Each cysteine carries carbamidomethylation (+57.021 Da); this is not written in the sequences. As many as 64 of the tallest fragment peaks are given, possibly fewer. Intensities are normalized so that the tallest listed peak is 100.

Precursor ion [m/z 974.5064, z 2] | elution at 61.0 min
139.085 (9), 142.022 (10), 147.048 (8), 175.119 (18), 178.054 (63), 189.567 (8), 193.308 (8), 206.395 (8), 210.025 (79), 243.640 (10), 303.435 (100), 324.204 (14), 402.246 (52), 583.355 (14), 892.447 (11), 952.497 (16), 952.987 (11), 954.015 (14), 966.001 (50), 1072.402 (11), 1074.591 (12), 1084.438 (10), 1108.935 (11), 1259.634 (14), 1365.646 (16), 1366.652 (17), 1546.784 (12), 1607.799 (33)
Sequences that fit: {"ALRLETGNFAWASEGVAR": "good"}
Modifications: none
Elemental formula: C86H134N26O26
Calculated monoisotopic mass: 1946.9963 Da
Backbone bonds with an ion: 5 of 17
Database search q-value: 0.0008
Neutral mass: 1946.998 Da
Labelled peaks:
139.085 9 unknown
142.022 10 unknown
147.048 8 unknown
175.119 18 y1+
178.054 63 unknown
189.567 8 unknown
193.308 8 unknown
206.395 8 unknown
210.025 79 unknown
243.640 10 unknown
303.435 100 unknown
324.204 14 b3-NH3+
402.246 52 y4+
583.355 14 b5+
892.447 11 unknown
952.497 16 unknown
952.987 11 unknown
954.015 14 unknown
966.001 50 precursor-NH3++
1072.402 11 unknown
1074.591 12 unknown
1084.438 10 unknown
1108.935 11 unknown
1259.634 14 b11+
1365.646 16 y13+
1366.652 17 y13+ isotope
1546.784 12 b14+
1607.799 33 y15+

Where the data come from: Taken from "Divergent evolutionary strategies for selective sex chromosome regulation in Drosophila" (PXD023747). Sampled organism(s): Drosophila virilis. Sample conditions: treatment: FLAG pull-down of MSL2vir-FLAG; extract: anti-FLAG affinity purification, on-bead tryptic digest. The proteins were cleaved with trypsin. The spectra come from Q Exactive HF, and fragmentation was by HCD.